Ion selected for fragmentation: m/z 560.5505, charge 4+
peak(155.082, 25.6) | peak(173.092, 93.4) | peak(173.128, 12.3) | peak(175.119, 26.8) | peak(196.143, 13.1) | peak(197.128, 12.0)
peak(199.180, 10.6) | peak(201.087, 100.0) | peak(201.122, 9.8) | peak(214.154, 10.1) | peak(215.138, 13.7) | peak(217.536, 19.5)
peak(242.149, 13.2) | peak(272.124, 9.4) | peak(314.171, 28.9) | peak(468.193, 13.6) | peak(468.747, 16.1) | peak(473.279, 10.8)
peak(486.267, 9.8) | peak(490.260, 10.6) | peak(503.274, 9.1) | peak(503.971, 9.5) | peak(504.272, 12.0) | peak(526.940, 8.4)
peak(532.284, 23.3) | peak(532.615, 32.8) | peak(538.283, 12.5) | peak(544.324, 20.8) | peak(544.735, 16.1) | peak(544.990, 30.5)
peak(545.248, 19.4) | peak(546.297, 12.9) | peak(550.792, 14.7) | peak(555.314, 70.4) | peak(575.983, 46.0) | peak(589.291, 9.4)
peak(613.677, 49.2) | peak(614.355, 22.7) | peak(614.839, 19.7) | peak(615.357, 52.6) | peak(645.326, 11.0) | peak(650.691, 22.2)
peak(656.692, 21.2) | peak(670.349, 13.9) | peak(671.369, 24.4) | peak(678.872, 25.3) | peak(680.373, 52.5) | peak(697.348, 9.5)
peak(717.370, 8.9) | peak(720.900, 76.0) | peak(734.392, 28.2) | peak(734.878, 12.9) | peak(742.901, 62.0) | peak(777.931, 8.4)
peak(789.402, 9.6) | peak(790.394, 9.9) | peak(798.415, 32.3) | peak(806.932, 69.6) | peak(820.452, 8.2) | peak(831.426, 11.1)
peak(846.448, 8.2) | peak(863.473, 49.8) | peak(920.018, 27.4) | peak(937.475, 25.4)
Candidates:
#1 AEAELLQQQKELAQEQARR - 99%
PTMs: none; Monoisotopic mass: 2238.1717 Da; Mass error: +0.6 ppm; Explained intensity: 52%; Cleavages seen: 11 of 18; Protein: Plectin (Plec, Q9QXS1); Location: 2472-2490; Taxon: Mus musculus; Observed mass: 2238.173 Da; Residues the ladder does not order: A1-E2, L12-R18
Annotation:
ion	m/z
a2	173.09
y1	175.12
b2	201.09
int LQ-CO	214.15
int LQ	242.15
b3	272.12
int AEL	314.17
y8(2+)	486.27
y13(3+)	538.28
y9(2+)	550.79
y14(3+)	575.98
y15(3+)	613.68
y10(2+)	614.84
y16(3+)	656.69
y11-NH3(2+)	670.35
y11(2+)	678.87
y17(3+)	680.37
y12-NH3(2+)	734.39
y12(2+)	742.90
y13-NH3(2+)	798.42
y13(2+)	806.93
y14(2+)	863.47
y15(2+)	920.02

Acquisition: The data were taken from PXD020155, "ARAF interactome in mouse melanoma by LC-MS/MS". The sample under study is from Mus musculus. The sample: strain: NRAS-mutated mouse melanoma cells; material: cultured melanoma cells; medium: HAM F-12 with 10% fetal bovine serum; extract: anti-ARAF immunoprecipitation, on-bead tryptic digest. Digested with trypsin. How were the spectra acquired? On Q Exactive HF-X, using HCD.